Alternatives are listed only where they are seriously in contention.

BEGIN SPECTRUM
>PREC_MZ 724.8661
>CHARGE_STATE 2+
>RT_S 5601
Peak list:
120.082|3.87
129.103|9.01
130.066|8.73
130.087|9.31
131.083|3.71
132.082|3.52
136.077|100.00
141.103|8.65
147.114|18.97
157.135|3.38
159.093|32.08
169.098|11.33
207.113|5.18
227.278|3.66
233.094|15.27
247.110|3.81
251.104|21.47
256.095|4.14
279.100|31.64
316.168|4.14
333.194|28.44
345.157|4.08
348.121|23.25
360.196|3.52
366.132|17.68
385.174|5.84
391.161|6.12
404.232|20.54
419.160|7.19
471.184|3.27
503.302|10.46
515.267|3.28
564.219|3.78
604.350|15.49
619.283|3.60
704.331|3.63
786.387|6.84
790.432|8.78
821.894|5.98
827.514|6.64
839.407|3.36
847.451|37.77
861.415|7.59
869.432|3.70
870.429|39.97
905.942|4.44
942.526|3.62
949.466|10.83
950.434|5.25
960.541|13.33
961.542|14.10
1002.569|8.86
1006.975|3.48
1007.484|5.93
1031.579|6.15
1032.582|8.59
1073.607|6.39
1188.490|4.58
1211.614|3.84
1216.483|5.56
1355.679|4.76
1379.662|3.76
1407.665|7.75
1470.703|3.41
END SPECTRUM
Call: DGSGTALGWTVAWK, 0.99
PTMs: none
Calculated mass: 1447.7096 Da
Precursor error: +5.6 ppm
Intensity explained: 34%
Bonds covered: 9 of 13
Protein: Streptavidin (P22629)
Position in protein: 91-104
Species: Streptomyces avidinii
Observed mass: 1447.718 Da
Cleavage: one end was not made by the enzyme
Assigned peaks: 147.114: y1 | 333.194: y2 | 404.232: y3 | 503.302: y4 | 604.350: y5 | 790.432: y6 | 847.451: y7 | 960.541: y8 | 1031.579: y9 | 129.103: y1-H2O | 130.087: y1-NH3 | 316.168: y2-NH3 | 942.526: y8-H2O | 471.184: b6-H2O | 345.157: int GWT | 159.093: immonium W | 961.542: y8 isotope

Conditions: Sample organism: Homo sapiens. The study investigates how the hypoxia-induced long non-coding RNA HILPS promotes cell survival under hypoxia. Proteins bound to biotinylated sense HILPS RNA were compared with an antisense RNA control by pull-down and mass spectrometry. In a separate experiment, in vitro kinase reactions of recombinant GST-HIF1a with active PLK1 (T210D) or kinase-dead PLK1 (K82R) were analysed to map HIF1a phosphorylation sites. The sample: material: RNA pull-down eluate; treatment: bait: biotinylated sense HILPS RNA. Digestion of the proteins employed trypsin. Recorded with HCD fragmentation (instrument: Q Exactive).